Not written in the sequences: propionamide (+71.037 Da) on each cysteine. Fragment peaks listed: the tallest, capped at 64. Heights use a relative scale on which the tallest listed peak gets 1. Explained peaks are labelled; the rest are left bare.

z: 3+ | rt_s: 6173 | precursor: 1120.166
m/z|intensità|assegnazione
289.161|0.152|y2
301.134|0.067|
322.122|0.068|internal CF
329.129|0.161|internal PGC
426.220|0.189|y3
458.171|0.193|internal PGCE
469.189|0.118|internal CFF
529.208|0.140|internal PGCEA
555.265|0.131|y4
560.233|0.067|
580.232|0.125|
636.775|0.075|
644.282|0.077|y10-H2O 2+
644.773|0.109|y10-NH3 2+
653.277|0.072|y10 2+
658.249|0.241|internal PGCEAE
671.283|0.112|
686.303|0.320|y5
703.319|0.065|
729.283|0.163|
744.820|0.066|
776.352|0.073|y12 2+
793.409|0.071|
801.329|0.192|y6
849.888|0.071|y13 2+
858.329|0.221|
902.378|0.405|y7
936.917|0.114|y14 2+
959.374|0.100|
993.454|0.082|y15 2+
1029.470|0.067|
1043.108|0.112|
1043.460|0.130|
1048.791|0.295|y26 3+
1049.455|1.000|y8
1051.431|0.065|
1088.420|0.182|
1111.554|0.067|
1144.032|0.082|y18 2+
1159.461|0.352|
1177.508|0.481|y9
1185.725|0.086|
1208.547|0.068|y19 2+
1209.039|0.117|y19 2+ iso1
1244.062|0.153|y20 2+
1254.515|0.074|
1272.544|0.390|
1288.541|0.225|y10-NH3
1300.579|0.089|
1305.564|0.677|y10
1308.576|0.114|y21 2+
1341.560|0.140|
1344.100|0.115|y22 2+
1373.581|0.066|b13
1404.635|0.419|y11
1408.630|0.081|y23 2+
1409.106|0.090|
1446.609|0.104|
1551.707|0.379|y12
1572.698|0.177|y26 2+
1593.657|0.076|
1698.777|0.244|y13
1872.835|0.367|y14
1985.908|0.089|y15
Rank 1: LTPGCEAEAETEAICFFVQQFTDMEHNR - very high, 99%
Chemical formula: C144H216N38O49S3; Cleavages seen: 21 of 27; From protein: Fatty acid synthase (FASN, P49327); Organism: Homo sapiens; Residues the ladder does not order: L1-T2, P3-C5, T11-A13, N27-R28

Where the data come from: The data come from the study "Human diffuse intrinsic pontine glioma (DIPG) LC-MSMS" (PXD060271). The sample was obtained from Homo sapiens. Proteins were digested with trypsin. Precursors were fragmented using HCD; instrument: Q Exactive HF.